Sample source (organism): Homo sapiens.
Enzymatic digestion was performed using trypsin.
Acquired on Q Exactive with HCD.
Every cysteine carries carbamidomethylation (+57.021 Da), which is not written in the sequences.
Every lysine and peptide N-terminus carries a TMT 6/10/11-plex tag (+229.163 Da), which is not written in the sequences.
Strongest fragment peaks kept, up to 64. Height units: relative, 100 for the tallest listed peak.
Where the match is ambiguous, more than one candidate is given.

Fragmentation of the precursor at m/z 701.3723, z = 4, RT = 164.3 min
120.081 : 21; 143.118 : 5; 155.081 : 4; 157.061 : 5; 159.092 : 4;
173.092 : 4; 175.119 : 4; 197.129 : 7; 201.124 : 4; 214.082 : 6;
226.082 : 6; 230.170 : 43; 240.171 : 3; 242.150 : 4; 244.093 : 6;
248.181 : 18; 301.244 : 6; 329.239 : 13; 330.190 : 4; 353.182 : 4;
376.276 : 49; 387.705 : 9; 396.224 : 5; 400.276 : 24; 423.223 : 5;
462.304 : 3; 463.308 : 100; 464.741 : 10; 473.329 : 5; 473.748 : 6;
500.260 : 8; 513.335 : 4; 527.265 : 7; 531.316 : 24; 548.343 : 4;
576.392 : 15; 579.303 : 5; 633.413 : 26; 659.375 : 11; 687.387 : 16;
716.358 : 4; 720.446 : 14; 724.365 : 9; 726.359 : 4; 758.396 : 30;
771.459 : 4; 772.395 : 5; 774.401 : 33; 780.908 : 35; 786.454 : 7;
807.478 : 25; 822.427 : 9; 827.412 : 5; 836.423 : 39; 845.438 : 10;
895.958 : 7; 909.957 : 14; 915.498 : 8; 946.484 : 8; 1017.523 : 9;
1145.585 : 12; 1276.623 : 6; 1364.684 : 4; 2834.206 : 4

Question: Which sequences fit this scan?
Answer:
#1 VAMQDATAQMAM[+15.9949]LQFISSGLSK (confidence 95%)
#2 VAMQDATAQM[+15.9949]AMLQFISSGLSK (confidence 5%)
Positional isomers that this scan does not fully resolve.

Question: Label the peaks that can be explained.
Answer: 120.08: Imm-F, 155.08: internal-AT-H2O, 173.09: internal-AT, 201.12: internal-IS, 230.17: tag ion, 242.15: internal-LQ, 244.09: internal-QD, 301.24: a1+, 329.24: b1+, 376.28: y1+, 400.28: b2+, 463.31: y2+, 531.32: b3+, 576.39: y3+, 633.41: y4+, 659.38: b4+, 720.45: y5+, 774.40: b5+, 807.48: y6+, 845.44: b6+, 946.48: b7+, 1017.52: b8+, 1145.59: b9+, 1276.62: b10+

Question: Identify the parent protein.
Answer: Aconitate hydratase, mitochondrial (ACO2, Q99798), residues 96 to 117.

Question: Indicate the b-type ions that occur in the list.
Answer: b1, b2, b3, b4, b5, b6, b7, b8, b9 and b10.